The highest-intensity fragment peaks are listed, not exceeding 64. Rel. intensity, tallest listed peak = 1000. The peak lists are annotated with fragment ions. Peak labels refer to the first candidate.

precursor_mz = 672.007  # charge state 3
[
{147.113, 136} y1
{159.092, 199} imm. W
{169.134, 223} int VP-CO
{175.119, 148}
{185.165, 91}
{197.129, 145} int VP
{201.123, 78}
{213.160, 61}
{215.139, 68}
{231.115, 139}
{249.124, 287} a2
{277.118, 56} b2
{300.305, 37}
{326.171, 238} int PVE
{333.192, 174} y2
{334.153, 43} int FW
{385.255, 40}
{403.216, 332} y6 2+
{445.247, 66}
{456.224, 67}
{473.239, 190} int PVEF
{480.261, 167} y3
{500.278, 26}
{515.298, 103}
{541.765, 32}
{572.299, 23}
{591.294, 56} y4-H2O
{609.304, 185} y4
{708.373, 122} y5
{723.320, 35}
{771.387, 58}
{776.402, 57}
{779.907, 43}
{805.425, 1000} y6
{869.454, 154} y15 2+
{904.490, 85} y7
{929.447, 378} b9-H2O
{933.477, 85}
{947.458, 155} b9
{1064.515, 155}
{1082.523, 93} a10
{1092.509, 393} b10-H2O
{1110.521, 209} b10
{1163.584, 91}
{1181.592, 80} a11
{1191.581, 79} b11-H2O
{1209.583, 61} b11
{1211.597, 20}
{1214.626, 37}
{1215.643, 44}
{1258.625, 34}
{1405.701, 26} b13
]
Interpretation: EFTSRPATGYVPVEFWK, probability 0.99
Modifications: none | Theoretical neutral mass: 2012.9996 Da | Bond coverage: 9 of 16 | Protein: Protein CBFA2T2 (Cbfa2t2, O70374) | Residues: 414-430 | Species: Mus musculus | Measured neutral mass: 2012.999 Da | Order taken from the database: E1-F2, T3-G9

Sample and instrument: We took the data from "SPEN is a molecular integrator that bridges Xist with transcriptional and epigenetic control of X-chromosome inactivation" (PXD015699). Sample species: Mus musculus. Nuclear extracts from 50 million cells, sonication and Benzonase digestion, overnight GFP-trap magnetic agarose immunoprecipitation, five washes. Sample details: material: nuclear extract; extract: GFP-trap immunoprecipitate. The proteins underwent trypsin digestion. Spectra were recorded on Q Exactive HF-X using HCD fragmentation.